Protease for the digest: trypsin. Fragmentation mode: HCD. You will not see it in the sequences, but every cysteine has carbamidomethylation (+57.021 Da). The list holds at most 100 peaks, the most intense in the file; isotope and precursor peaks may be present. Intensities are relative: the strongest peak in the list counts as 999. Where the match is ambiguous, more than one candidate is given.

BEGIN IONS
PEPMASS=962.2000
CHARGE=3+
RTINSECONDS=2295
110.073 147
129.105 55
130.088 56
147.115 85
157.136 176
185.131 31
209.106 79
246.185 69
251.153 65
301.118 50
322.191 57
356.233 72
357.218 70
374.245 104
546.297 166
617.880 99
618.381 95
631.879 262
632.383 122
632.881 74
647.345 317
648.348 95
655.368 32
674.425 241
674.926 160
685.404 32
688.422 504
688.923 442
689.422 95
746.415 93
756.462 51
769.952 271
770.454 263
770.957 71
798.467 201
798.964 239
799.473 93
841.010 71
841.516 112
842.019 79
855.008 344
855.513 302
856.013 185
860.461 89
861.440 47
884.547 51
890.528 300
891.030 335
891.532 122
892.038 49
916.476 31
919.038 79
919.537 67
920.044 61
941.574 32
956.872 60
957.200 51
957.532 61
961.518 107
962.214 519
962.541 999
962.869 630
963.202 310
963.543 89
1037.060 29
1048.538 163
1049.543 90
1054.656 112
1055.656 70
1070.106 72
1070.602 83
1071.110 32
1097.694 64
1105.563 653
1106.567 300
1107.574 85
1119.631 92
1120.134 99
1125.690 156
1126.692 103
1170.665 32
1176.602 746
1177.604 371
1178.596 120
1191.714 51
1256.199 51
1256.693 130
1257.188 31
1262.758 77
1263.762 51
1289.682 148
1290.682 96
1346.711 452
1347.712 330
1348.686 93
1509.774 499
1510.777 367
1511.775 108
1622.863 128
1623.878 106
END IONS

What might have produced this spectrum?
1) AISSAVRKAGIAHLYGIAGSTNVTGDQVK, 0.99

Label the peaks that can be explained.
[(1176.602, "y12"), (1105.563, "y11"), (688.422, "b14^2"), (1509.774, "y15"), (1346.711, "y14"), (688.923, "b14^2 isotope"), (1177.604, "y12 isotope"), (1510.777, "y15 isotope"), (855.008, "b17^2"), (891.030, "b18^2 isotope"), (1347.712, "y14 isotope"), (647.345, "y6"), (855.513, "b17^2 isotope"), (1106.567, "y11 isotope"), (890.528, "b18^2"), (769.952, "b15^2"), (770.454, "b15^2 isotope"), (631.879, "b13^2"), (798.964, "b16^2 isotope"), (798.467, "b16^2"), (856.013, "b17^2 2nd isotope"), (157.136, "a2"), (546.297, "y5"), (1048.538, "y10"), (1125.690, "b12"), (1289.682, "y13"), (110.073, "immonium H"), (1622.863, "y16"), (632.383, "b13^2 isotope"), (891.532, "b18^2 2nd isotope"), (1054.656, "b11"), (1511.775, "y15 2nd isotope"), (1623.878, "y16 isotope"), (374.245, "y3"), (1126.692, "b12 isotope"), (1120.134, "b23^2 isotope"), (1290.682, "y13 isotope"), (648.348, "y6 isotope"), (689.422, "b14^2 2nd isotope"), (799.473, "b16^2 2nd isotope"), (746.415, "y7"), (1119.631, "b23^2"), (1049.543, "y10 isotope"), (860.461, "y8"), (1107.574, "y11 2nd isotope"), (147.115, "y1"), (1070.602, "b22^2 isotope"), (919.038, "b19^2"), (209.106, "int(AH)"), (1262.758, "b13"), (632.881, "b13^2 2nd isotope"), (356.233, "y3-H2O"), (1070.106, "b22^2"), (770.957, "b15^2 2nd isotope"), (1055.656, "b11 isotope"), (357.218, "y3-NH3"), (246.185, "y2"), (919.537, "b19^2 isotope"), (251.153, "int(HL)"), (1097.694, "a12"), (920.044, "b19^2 2nd isotope"), (322.191, "int(IAH)"), (130.088, "y1-NH3"), (129.105, "y1-H2O"), (884.547, "b9"), (1263.762, "b13 isotope"), (301.118, "int(GDQ)"), (892.038, "b18^2 3rd isotope"), (941.574, "b10"), (1071.110, "b22^2 2nd isotope"), (685.404, "b7"), (185.131, "b2")]

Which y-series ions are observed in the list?
y1, y2, y3, y5, y6, y7, y8, y10, y11, y12, y13, y14, y15 and y16.

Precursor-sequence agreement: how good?
With a calculated m/z of 962.1928, the error comes to +7.5 ppm.

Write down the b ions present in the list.
b2, b7, b9, b10, b11, b12, b13, b14, b15, b16, b17, b18, b19, b22 and b23.